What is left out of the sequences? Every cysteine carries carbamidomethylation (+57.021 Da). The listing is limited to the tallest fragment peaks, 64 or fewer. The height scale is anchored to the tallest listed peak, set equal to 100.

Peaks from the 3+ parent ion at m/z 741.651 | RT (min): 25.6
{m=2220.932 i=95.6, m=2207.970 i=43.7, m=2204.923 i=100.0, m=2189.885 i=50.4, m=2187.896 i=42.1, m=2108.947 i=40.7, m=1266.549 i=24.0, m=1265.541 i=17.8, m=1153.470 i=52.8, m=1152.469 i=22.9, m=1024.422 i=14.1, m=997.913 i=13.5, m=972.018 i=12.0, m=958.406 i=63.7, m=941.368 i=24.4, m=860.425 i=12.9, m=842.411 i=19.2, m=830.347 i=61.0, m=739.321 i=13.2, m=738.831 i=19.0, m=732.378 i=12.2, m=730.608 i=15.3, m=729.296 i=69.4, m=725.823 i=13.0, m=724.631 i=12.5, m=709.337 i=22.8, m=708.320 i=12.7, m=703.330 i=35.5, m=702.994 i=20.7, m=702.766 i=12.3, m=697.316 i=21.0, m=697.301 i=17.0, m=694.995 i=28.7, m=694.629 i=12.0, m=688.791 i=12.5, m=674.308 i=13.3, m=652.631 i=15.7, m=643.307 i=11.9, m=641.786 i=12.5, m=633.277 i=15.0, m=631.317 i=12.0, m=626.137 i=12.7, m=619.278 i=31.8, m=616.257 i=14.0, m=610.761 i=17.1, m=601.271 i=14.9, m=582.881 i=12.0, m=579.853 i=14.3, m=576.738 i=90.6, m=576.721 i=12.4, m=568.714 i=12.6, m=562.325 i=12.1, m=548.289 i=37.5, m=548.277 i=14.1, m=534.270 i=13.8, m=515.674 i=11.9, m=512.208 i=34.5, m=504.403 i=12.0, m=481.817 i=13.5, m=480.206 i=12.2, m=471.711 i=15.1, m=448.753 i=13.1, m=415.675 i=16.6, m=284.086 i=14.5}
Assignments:
415.675: y6^2+
512.208: b9^2+
548.289: y4
576.738: b10^2+
631.317: y5-98
633.277: b11^2+
688.791: b12-17^2+
697.301: b12^2+
729.296: y5
732.378: y6-98
738.831: b13-18^2+
739.321: b13-17^2+
830.347: y6
860.425: y7-98
941.368: y7-17
958.406: y7
1152.469: b10
1265.541: b11
1266.549: b11 M+1
Peptide candidates: {"VNEHEQDGNELQTT[Phospho]PEFR": "90%"}
Modifications: phosphorylation on T14 | Molecular formula: C89H136N27O38P | Share of listed intensity explained: 36% | Bond coverage: 6 of 17 | From protein: Protein CUSTOS (CUSTOS, Q96C57) | Measured neutral mass: 2221.931 Da | Stretches of unproven order: V1-N9, P15-R18

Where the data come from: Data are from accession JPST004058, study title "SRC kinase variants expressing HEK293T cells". Origin (species): Homo sapiens. Recorded for this sample: strain: HEK293T; material: cell lysate; extract: TiO2 phosphopeptide enrichment. The proteins were cleaved with trypsin.